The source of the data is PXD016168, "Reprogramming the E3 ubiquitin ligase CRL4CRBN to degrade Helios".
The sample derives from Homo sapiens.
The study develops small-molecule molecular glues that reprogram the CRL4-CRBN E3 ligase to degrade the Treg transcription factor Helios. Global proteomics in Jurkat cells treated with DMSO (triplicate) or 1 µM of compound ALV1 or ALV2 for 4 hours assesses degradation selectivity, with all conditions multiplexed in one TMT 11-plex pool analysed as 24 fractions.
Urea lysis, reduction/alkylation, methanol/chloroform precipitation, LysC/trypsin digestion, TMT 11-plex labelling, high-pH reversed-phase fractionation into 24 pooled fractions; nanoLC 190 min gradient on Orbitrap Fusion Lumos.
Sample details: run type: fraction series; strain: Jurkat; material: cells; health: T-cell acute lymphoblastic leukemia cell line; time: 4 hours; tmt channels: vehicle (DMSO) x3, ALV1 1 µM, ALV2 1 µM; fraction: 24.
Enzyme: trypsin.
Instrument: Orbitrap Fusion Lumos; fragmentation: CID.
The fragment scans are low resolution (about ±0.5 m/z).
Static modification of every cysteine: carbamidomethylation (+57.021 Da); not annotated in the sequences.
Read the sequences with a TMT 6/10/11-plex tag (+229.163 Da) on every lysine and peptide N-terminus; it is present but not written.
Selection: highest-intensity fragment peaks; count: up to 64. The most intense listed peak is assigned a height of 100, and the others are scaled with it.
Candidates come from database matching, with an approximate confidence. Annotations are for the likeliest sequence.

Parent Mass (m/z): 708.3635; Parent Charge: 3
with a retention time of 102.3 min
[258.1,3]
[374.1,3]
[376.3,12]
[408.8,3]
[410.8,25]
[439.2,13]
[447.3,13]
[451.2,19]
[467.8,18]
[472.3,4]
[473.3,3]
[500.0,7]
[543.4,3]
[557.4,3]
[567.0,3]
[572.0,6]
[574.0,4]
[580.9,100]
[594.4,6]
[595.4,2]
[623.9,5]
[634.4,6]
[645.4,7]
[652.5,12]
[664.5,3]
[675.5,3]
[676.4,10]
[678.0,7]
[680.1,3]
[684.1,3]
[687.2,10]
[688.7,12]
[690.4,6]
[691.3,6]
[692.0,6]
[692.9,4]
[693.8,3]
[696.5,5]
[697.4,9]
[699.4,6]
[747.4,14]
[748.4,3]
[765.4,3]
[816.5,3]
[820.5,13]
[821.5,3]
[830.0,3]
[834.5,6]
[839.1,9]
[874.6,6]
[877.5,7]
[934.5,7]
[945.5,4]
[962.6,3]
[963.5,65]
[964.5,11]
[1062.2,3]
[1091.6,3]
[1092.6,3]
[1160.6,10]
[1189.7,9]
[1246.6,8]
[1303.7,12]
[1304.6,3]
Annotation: 376.3: y_1, 447.3: y_2, 594.4: y_3, 820.5: y_5, 410.8: y_5²⁺, 877.5: y_6, 439.2: y_6²⁺, 934.5: y_7, 467.8: y_7²⁺, 1160.6: y_9, 580.9: y_9²⁺, 645.4: y_10²⁺, 688.7: y_11²⁺, 634.4: b_4, 747.4: b_5, 834.5: b_6, 963.5: b_7, 1189.7: b_9, 1246.6: b_10, 623.9: b_10²⁺, 1303.7: b_11, 652.5: b_11²⁺, 765.4: b_13²⁺, 839.1: b_14²⁺, 874.6: b_15²⁺, 816.5: b_6-H2O, 945.5: b_7-H2O, 692.0: b_12-H2O²⁺, 830.0: b_14-H2O²⁺, 748.4: b_5+i, 821.5: y_5+i, 964.5: b_7+i, 1304.6: b_11+i
Interpretation: AADFLSEPEGGPEM[Oxidation]AK
Estimated confidence: near certain, 99%
Mods: oxidation on M14
Formula: C87[13C]8H149N19[15N]2O31S
Theoretical neutral mass: 2122.0658 Da
Matched intensity: 74%
Backbone bonds with an ion: 10 of 15
Protein match: E3 ubiquitin-protein ligase RNF213 (RNF213, Q63HN8)
Residues: 4239-4254
Taxon: Homo sapiens